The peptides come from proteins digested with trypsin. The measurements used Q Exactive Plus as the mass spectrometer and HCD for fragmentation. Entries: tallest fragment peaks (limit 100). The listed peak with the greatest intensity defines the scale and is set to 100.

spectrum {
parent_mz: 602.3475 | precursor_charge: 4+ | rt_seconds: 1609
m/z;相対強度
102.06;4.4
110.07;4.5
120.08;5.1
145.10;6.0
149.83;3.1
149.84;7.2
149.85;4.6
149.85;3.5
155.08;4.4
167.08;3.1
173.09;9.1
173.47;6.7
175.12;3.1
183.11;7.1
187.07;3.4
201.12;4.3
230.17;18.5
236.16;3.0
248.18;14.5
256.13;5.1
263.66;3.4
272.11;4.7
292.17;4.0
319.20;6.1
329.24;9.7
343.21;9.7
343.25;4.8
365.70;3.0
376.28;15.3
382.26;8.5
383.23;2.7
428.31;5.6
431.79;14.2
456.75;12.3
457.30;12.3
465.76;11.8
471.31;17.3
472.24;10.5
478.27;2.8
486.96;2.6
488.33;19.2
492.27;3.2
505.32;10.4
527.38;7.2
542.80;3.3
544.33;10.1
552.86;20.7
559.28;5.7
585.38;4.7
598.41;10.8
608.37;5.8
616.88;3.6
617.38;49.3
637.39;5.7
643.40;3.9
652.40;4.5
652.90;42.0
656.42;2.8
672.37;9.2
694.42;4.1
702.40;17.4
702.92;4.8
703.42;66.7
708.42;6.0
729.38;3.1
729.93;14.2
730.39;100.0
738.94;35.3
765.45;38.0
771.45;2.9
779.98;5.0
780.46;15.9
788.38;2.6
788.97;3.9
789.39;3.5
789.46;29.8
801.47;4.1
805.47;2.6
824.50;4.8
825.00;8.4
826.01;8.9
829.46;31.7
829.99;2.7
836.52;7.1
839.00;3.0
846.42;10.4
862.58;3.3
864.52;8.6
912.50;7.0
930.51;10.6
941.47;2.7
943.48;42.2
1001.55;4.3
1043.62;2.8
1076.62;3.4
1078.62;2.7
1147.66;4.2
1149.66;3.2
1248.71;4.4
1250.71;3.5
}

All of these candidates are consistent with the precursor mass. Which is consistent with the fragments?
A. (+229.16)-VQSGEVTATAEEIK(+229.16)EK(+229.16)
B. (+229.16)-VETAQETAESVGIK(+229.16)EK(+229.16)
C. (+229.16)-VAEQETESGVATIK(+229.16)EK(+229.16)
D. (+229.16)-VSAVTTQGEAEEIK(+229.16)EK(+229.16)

Answer: A ((+229.16)-VQSGEVTATAEEIK(+229.16)EK(+229.16)).

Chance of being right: 0.99
Identified fragments: imm. E 102.06 | internal TA-CO 145.10 | internal TA-H2O 155.08 | internal TA 173.09 | internal VT-H2O 183.11 | internal GE 187.07 | internal VT 201.12 | cleaved tag 230.17 | b1 329.24 | y1 376.28 | y3²⁺ 431.79 | b2 457.30 | y4²⁺ 488.33 | y2 505.32 | b3 544.33 | y5²⁺ 552.86 | y6-H2O²⁺ 608.37 | y6²⁺ 617.38 | y7²⁺ 652.90 | y8-H2O²⁺ 694.42 | a5 702.40 | y8²⁺ 703.42 | y9-H2O²⁺ 729.93 | b5 730.39 | y9²⁺ 738.94 | y10-H2O²⁺ 780.46 | y10²⁺ 789.46 | a6 801.47 | b6 829.46 | y11-H2O²⁺ 829.99 | y11²⁺ 839.00 | y3 862.58 | b7-H2O 912.50 | b7 930.51 | b8 1001.55